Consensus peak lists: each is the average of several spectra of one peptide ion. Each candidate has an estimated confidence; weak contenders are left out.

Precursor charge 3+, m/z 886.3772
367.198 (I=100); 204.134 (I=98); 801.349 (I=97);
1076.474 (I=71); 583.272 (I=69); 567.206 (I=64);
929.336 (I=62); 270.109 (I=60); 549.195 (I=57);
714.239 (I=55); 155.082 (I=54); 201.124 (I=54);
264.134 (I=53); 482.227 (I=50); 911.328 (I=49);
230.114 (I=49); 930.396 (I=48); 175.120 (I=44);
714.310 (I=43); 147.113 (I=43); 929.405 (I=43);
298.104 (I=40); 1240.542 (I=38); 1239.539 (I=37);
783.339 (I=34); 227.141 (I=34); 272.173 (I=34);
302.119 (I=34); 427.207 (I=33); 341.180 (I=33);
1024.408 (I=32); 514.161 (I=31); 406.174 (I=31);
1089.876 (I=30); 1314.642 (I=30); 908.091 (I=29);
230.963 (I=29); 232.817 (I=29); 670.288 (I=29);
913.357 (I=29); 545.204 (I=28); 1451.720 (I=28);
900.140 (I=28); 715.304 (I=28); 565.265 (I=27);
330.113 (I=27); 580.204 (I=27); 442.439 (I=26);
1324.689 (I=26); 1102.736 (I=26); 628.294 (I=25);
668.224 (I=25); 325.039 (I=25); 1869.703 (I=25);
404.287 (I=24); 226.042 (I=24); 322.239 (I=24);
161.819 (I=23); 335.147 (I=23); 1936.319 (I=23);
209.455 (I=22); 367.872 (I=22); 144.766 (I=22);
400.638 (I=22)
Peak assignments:
m/z 147.113: y1 +K
m/z 204.134: y2 +G
m/z 367.198: y3 +Y
m/z 482.227: y4 +D
m/z 583.272: y5 +T
m/z 714.310: y6 +M
m/z 801.349: y7 +S
m/z 929.405: y8 +Q
m/z 1076.474: y9 +F
m/z 1239.539: y10 +Y
m/z 298.104: b3 +Q[Gln->pyro-Glu]AD
m/z 567.206: b6 +GPD
m/z 714.239: b7 +M[Oxidation]
m/z 929.336: b9 +QS
m/z 565.265: y5-H2O
m/z 783.339: y7-H2O
m/z 549.195: b6-H2O
m/z 911.328: b9-H2O
m/z 1024.408: b10-H2O
m/z 155.082: a2
m/z 270.109: a3
m/z 201.124: int SL
m/z 230.114: int TQ
m/z 715.304: y6 iso1
m/z 930.396: y8 iso1
m/z 1240.542: y10 iso1
Proposed sequence: Q[Gln->pyro-Glu]ADGPDM[Oxidation]QSLFTQYFQSMTDYGK
Conf.: near certain, 99%
Runners-up: nothing close
Modifications: cyclisation to pyroglutamate on Q1 and oxidation on M7
Matched intensity: 57%
Backbone bonds with an ion: 14 of 22
Protein match: Apolipoprotein A-II (Apoa2, P09813)
Protein's organism: Mus musculus

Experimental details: The analysed material came from Mus musculus. For these spectra the fragmentation method was HCD.